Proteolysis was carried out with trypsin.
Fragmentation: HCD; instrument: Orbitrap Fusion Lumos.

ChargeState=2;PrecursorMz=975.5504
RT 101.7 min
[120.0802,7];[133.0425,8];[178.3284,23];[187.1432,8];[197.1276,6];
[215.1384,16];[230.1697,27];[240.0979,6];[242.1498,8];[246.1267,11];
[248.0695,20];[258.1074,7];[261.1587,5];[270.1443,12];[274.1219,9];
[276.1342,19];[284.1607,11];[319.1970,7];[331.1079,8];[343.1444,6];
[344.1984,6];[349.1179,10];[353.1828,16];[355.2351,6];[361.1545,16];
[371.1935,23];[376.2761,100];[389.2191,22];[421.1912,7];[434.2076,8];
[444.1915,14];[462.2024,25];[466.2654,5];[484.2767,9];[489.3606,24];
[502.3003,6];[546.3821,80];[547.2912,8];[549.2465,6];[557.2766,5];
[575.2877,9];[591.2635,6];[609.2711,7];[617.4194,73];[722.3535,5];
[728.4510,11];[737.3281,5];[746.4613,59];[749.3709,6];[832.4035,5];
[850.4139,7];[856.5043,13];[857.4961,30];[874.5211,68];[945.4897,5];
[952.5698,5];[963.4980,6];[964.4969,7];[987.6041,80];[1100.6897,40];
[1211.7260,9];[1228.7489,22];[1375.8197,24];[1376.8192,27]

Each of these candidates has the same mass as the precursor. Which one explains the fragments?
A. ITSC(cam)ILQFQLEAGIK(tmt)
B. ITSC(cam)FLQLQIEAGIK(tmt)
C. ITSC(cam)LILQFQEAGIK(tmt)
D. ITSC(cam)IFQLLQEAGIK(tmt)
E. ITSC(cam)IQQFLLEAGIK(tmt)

Selected: D, ITSC(cam)IFQLLQEAGIK(tmt).

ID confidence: high
What each peak is:
  120.0802 F immonium
  133.0425 C(cam) immonium
  187.1432 a2
  197.1276 b2-H2O
  215.1384 b2
  230.1697 cleaved tag
  240.0979 internal-QE-H2O
  242.1498 internal-QL
  246.1267 internal-C(cam)I-CO
  248.0695 internal-SC(cam)
  258.1074 internal-QE
  261.1587 internal-IF
  274.1219 internal-C(cam)I
  276.1342 internal-FQ
  284.1607 b3-H2O
  331.1079 internal-TSC(cam)-H2O
  343.1444 internal-SC(cam)I-H2O
  349.1179 internal-TSC(cam)
  353.1828 internal-LQE-H2O
  355.2351 internal-QLL
  361.1545 internal-SC(cam)I
  371.1935 internal-LQE
  376.2761 y1
  389.2191 internal-IFQ
  421.1912 internal-C(cam)IF
  434.2076 a4
  444.1915 b4-H2O
  462.2024 b4
  484.2767 internal-LLQE
  489.3606 y2
  502.3003 internal-IFQL
  546.3821 y3
  547.2912 a5
  549.2465 internal-C(cam)IFQ
  557.2766 b5-H2O
  575.2877 b5
  617.4194 y4
  722.3535 b6
  728.4510 y5-H2O
  746.4613 y5
  832.4035 b7-H2O
  850.4139 b7
  856.5043 y6-H2O
  857.4961 y6-NH3
  874.5211 y6
  945.4897 b8-H2O
  963.4980 b8
  987.6041 y7
  1100.6897 y8
  1211.7260 y9-NH3
  1228.7489 y9
  1375.8197 y10
  1376.8192 y10 13C